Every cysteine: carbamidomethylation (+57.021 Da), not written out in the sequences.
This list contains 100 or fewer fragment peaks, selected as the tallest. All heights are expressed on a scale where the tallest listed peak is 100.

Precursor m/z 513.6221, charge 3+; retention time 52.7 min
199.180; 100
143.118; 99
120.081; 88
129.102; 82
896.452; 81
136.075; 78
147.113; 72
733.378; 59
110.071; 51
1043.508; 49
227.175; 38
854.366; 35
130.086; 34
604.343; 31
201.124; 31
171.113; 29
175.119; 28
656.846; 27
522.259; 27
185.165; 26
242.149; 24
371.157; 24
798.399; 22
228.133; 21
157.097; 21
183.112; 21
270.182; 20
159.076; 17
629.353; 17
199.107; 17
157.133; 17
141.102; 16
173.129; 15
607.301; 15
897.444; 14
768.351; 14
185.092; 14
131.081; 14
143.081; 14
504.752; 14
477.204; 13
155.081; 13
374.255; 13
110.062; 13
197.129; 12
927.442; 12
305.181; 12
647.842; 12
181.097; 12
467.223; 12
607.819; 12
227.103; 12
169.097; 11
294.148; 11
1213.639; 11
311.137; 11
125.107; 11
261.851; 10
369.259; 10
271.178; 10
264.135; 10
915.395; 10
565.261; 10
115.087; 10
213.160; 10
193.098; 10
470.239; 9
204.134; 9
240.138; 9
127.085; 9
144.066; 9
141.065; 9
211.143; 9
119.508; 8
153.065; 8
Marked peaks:
- y1+, 147.113
- y3+, 374.255
- y5+, 604.343
- y6+, 733.378
- y7+, 896.452
- y8+, 1043.508
- y8++, 522.259
- y10+, 1213.639
- y11++, 656.846
- b2+, 227.175
- y1-H2O+, 129.102
- y1-NH3+, 130.086
- y11-H2O++, 647.842
- a2+, 199.180
- int. GL-CO, 143.118
- int. VG, 157.097
- int. GL, 171.113
- int. IV-CO, 185.165
- int. IV, 213.160
- int. IVG, 270.182
- int. FY, 311.137
- Imm-F, 120.081
- Imm-Y, 136.075
Best match: IIVGLFYETEARK
How sure: confident, 99%
Mass error: -3.9 ppm | Backbone bonds with an ion: 8 of 12 | Measured neutral mass: 1537.844 Da | Order not shown by the fragments: G4-L5, T9-E10, A11-R12

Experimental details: Species in the dataset: Homo sapiens and Mus musculus. Sample details: strain: C57BL/6; material: cerebellum; genotype: wild type; extract: whole tissue lysate (8 M urea); method: Orbitrap Exploris 480. Digested with trypsin. The spectra were recorded with HCD fragmentation.